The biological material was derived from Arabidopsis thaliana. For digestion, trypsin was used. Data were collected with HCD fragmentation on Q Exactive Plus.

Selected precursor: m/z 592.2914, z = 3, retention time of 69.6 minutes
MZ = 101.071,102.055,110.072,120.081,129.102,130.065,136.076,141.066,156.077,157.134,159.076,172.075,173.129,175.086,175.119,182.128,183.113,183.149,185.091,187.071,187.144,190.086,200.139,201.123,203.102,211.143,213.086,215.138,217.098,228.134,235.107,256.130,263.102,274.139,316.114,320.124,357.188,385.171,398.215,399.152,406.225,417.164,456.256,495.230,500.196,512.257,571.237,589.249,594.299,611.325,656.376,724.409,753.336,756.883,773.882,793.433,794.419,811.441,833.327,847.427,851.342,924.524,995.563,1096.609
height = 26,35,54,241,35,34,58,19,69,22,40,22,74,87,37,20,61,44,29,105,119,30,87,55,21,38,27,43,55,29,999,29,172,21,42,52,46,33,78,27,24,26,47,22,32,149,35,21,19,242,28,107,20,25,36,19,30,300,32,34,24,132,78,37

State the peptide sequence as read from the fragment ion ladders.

The precursor's neutral mass is 1773.852 Da, given m/z 592.2914 and charge 3+.

y ladder from the C-terminus, baseline water + proton = 19.018:
y1 156.077: +137.059 = H
y 398.215: +242.138 = a mass that would fit E + L/I, or K + N
y 512.257: +114.042 = N
y 611.325: +99.068 = V
y 724.409: +113.084 = L/I
y 811.441: +87.032 = S
y 924.524: +113.083 = L/I
y 995.563: +71.039 = A
y 1096.609: +101.046 = T
Remainder from the last y ion to MH+: 678.25 = an open gap

The b series is read from the N-terminus and starts from a proton (1.007):
b2 263.102: +262.095 = a mass that would fit D + F, or M + M
b3 320.124: +57.022 = G
b 851.342: +531.218 = an open gap

Between the cleavages of b 320.124 and y 1096.609, by the precursor mass: 359.13 = an open gap

The steps fix [262.095 Da]G[359.13 Da]TALSLVN[242.138 Da]H, where a mass stands for residues that they leave open. Read L as L or I.

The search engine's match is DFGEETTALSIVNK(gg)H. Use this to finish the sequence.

262.095 Da is DF, whose residues add up to 262.095.
359.13 Da is EET, whose residues add up to 359.133.
242.138 Da is K(gg), whose residues add up to 242.138.
Calculated mass 1773.853 Da; observed 1773.852 Da.

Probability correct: 0.99
Peaks accounted for: {"E immonium": 102.06, "H immonium": 110.07, "F immonium": 120.08, "y1+": 156.08, "internal-GE-CO": 159.08, "internal-LS-CO": 173.13, "internal-LS-H2O": 183.11, "internal-TT-H2O": 185.09, "internal-GE": 187.07, "internal-LS": 201.12, "internal-TT": 203.10, "a2+": 235.11, "internal-TTA-H2O": 256.13, "b2+": 263.10, "internal-TTA": 274.14, "internal-GEE": 316.11, "b3+": 320.12, "internal-NK(gg)": 357.19, "y2+": 398.22, "y6++": 406.23, "internal-GEET": 417.16, "internal-VNK(gg)": 456.26, "y3-NH3+": 495.23, "y3+": 512.26, "y4-NH3+": 594.30, "y4+": 611.33, "y5+": 724.41, "y13++": 756.88, "y6-H2O+": 793.43, "y6-NH3+": 794.42, "y6+": 811.44, "b8-H2O+": 833.33, "b8+": 851.34, "y7+": 924.52, "y8+": 995.56, "y9+": 1096.61}